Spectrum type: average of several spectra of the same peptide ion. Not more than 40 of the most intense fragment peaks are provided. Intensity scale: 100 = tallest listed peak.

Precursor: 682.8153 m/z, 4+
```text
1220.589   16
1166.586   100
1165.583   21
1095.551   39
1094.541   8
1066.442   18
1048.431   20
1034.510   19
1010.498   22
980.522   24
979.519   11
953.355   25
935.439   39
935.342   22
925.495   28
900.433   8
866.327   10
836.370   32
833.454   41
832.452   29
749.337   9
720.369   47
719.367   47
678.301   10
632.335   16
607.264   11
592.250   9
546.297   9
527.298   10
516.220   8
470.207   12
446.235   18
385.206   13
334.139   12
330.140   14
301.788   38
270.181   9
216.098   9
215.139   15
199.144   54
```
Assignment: SGYHFC[Carbamidomethyl]GGSLINSQWVVSAAHC[Carbamidomethyl]YK (confidence 0.99)
Modifications: carbamidomethylation on C6 and carbamidomethylation on C22
Elemental formula: C121H174N34O35S2
Monoisotopic mass: 2727.2322 Da
Intensity explained: 30%
Bond coverage: 12 of 23
Peak assignments: internal NSQ 330.140 | y3 470.207 | internal NSQW 516.220 | b5 592.250 | y4 607.264 | y5 678.301 | y6 749.337 | y7 836.370 | b8 866.327 | b9-H2O 935.342 | y8 935.439 | b9 953.355 | y9 1034.510 | b10-H2O 1048.431 | b10 1066.442 | y10 1220.589

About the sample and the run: The sample derives from Escherichia coli. Fragment ions were generated by HCD.